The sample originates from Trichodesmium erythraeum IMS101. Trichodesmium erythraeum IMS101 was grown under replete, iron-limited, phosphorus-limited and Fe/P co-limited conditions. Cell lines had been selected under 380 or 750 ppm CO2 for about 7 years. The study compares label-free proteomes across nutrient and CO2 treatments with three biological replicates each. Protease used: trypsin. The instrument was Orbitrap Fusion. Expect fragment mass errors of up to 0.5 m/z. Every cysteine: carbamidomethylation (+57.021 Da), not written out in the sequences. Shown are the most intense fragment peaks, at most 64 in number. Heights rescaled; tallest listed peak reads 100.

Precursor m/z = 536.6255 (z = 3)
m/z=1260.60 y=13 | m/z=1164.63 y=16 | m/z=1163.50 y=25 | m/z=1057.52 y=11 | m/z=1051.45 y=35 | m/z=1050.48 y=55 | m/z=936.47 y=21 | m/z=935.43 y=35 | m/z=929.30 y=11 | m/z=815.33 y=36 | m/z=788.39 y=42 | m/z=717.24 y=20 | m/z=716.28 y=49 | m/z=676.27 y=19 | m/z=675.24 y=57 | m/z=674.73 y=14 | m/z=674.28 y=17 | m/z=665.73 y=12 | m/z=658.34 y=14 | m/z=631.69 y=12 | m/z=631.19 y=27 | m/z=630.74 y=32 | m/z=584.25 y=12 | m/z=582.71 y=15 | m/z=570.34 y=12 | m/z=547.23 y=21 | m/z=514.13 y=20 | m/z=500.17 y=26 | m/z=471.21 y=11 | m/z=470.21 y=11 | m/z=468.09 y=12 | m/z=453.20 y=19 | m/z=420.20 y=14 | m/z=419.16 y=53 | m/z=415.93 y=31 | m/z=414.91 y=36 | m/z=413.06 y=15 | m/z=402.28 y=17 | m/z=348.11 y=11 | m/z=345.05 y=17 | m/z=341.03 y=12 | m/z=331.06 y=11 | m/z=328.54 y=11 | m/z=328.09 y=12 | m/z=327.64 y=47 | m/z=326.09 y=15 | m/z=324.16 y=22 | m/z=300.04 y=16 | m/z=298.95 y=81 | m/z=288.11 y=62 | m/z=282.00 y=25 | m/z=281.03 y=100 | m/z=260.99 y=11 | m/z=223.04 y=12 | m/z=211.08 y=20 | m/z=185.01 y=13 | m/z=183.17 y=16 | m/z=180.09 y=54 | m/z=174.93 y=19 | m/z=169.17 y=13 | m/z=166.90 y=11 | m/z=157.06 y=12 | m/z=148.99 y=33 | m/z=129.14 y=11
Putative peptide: IM[+15.9949]SPLDFLQKPFR (prob. 99%)
Modified residues: oxidation on M2
Molecular formula: C75H118N18O19S
Theoretical neutral mass: 1606.8541 Da
Matched intensity: 35%
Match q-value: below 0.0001
From protein: AMP-dependent synthetase and ligase (Tery_2109, Q113H9)
Residues: 233-245
Protein's organism: Trichodesmium erythraeum
Interpreted peaks: 157.06 is y1-H2O, 174.93 is y1, 260.99 is b2, 328.09 is b6-H2O²⁺, 348.11 is b3, 419.16 is y3, 420.20 is y3 isotope, 468.09 is y7²⁺, 547.23 is y4, 582.71 is y9²⁺, 630.74 is y10²⁺, 674.28 is y11²⁺, 675.24 is y5, 676.27 is y5 isotope, 788.39 is y6, 935.43 is y7, 936.47 is y7 isotope, 1050.48 is y8, 1051.45 is y8 isotope, 1163.50 is y9, 1164.63 is y9 isotope, 1260.60 is y10